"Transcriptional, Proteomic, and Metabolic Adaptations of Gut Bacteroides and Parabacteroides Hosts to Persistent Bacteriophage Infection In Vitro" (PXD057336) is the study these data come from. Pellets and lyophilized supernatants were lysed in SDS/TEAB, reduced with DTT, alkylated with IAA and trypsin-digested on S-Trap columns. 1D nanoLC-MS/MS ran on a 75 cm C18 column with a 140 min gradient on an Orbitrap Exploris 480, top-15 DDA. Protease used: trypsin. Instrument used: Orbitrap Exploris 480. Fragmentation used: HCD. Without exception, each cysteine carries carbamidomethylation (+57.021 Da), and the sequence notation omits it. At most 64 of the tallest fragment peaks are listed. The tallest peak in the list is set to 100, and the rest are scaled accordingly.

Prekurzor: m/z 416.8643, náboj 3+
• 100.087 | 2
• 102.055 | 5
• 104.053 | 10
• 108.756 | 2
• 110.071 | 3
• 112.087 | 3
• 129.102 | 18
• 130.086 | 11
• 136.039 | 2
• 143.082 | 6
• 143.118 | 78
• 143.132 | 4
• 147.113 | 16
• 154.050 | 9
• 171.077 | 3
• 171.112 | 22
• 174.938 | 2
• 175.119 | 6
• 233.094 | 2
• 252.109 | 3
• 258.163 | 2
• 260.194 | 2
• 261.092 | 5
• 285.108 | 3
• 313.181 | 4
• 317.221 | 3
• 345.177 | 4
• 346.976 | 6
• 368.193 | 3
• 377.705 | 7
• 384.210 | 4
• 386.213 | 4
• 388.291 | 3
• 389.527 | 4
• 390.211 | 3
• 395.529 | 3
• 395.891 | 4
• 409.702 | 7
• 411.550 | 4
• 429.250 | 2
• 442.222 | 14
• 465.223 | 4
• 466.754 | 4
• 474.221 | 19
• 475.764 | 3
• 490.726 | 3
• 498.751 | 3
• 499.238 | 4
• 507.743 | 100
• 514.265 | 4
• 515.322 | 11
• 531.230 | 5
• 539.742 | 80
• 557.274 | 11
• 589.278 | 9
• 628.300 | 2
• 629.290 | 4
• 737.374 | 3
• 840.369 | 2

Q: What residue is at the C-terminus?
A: Arginine, R.

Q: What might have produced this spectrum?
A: AVMEEM(ox)RPNR (confidence 99%)

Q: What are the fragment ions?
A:
507.743,y8-CH4SO^2+
539.742,y8^2+
143.118,a2
171.112,b2
474.221,y7^2+
442.222,y7-CH4SO^2+
557.274,y9-CH4SO^2+
104.053,immonium M
589.278,y9^2+
409.702,y6^2+
175.119,y1
261.092,int ME
531.230,y8-NH3^2+
102.055,immonium E
345.177,y5^2+
386.213,y3
313.181,y5-CH4SO^2+
465.223,y7-H2O^2+
112.087,immonium R-NH3
233.094,int ME-CO

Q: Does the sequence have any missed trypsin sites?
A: Zero.

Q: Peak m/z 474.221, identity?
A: The m/z 474.221 peak is y7^2+, meaning the last 7 residues (EEMRPNR), charge 2+.

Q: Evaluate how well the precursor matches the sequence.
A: Theoretical m/z = 416.8656, thus error = -3.2 ppm.

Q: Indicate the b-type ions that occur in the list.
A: b2.